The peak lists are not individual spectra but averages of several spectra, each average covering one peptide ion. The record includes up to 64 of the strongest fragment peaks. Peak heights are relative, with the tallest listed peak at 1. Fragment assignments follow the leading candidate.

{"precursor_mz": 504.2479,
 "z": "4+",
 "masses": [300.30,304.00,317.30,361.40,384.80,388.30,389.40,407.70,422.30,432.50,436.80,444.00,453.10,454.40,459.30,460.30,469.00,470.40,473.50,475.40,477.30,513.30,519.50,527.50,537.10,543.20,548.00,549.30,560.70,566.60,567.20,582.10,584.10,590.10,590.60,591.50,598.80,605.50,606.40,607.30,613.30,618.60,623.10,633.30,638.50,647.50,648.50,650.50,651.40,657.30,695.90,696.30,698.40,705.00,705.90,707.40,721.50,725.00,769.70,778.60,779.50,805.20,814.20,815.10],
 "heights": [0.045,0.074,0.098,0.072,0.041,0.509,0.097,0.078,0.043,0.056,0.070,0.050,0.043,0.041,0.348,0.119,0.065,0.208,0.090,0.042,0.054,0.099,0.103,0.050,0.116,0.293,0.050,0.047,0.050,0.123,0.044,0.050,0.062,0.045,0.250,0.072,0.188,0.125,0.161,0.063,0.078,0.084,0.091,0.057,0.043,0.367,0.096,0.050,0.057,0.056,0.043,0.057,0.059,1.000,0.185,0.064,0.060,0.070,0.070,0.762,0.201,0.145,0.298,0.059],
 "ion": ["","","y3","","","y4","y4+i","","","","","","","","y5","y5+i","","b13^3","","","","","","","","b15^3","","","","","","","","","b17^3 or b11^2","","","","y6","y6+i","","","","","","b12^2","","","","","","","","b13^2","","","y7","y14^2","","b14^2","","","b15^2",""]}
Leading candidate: DHVTLGEM[Oxidation]HSGLDFAAAVK [99%]
Modifications: oxidation on M8
Intensity explained: 57%
Protein match: Serine--tRNA ligase (serS, P0A8L1)
Location: 138-156
Organism: Escherichia coli

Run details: The specimen is from Escherichia coli. Fragment ions were generated by CID. Expect fragment mass errors of up to 0.5 m/z.